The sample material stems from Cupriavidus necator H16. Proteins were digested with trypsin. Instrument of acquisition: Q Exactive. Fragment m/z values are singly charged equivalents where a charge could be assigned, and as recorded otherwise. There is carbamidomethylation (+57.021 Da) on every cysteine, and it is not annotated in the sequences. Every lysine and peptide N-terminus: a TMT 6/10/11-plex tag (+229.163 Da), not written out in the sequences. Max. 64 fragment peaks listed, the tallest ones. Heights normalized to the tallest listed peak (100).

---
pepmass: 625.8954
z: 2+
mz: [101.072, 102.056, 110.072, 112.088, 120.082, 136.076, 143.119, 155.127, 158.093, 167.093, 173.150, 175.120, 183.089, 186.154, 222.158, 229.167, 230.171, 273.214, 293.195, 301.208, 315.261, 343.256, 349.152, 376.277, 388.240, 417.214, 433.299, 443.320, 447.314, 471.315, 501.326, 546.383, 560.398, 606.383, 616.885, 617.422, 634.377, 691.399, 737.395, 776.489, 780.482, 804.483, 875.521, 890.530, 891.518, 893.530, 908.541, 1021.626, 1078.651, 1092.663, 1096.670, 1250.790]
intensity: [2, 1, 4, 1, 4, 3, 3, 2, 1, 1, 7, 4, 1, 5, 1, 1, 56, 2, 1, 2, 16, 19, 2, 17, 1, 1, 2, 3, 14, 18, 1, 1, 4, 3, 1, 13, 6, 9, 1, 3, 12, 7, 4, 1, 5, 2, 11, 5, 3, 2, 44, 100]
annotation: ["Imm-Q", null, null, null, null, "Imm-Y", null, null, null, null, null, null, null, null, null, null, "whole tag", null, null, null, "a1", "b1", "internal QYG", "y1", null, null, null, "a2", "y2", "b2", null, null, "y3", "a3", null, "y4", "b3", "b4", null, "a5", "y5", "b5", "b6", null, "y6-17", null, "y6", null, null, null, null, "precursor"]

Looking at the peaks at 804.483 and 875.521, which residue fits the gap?
They sit 71.038 apart, and that matches alanine (A) (residue mass 71.037).

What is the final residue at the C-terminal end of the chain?
K (lysine).

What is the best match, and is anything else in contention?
{"IQYGIAK": 0.99}

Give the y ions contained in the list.
y1, y2, y3, y4, y5 and y6.

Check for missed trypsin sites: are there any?
No missed cleavages.

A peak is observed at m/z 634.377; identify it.
The signal at m/z 634.377 corresponds to b3, namely the first 3 residues (IQY), charge 1+.